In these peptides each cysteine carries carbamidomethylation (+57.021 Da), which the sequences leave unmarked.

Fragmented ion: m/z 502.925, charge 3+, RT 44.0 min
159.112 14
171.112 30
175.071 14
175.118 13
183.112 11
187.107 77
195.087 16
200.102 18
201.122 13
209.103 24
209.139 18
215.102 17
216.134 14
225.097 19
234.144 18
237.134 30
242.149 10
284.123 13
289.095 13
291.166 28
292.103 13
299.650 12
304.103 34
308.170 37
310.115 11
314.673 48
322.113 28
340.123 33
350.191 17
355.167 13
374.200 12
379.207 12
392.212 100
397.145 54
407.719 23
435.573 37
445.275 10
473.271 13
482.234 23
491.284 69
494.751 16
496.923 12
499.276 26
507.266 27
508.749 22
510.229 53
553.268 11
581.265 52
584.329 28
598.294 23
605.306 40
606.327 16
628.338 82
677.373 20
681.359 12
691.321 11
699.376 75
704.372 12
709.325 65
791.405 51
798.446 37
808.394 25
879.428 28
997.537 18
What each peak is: 171.11 is int GI | 175.07 is a2 | 183.11 is int VT-H2O | 195.09 is int HG | 200.10 is int AQ | 201.12 is int VT | 209.10 is int AH | 209.14 is int HV-CO | 216.13 is y2-H2O | 225.10 is int SH | 234.14 is y2 | 237.13 is int HV | 242.15 is int GIA | 291.17 is y3 | 308.17 is int HGI | 314.67 is y6++ | 322.11 is b3-H2O | 340.12 is b3 | 350.19 is y7++ | 355.17 is b7++ | 374.20 is y4-H2O | 379.21 is int HGIA | 392.21 is y4 | 397.15 is b4 | 435.57 is y13+++ | 473.27 is y5-H2O | 482.23 is a5 | 491.28 is y5 | 496.92 is prec-H2O+++ | 499.28 is y10++ | 508.75 is b10++ | 510.23 is b5 | 553.27 is a6 | 581.27 is b6 | 584.33 is y12++ | 628.34 is y6 | 681.36 is y7-H2O | 691.32 is b7-H2O | 699.38 is y7 | 709.33 is b7 | 798.45 is y8 | 808.39 is b8 | 879.43 is b9 | 997.54 is y10
Call: DSHGIAQVAHVTGSK
Conf.: 0.99
Formula: C63H103N21O22 | Calculated monoisotopic mass: 1505.7587 Da | Explained intensity: 74% | Backbone bonds with an ion: 12 of 14 | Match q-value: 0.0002 | Order not shown by the fragments: D1-S2, S14-K15

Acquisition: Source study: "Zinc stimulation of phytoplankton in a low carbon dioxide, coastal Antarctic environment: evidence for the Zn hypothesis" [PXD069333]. Sample conditions: organism: marine phytoplankton community (marine metagenome); material: seawater particulate biomass on GFF filter; setting: coastal Antarctic surface ocean, shipboard incubation. The peptides result from digestion with trypsin. MS/MS acquired on Orbitrap Fusion.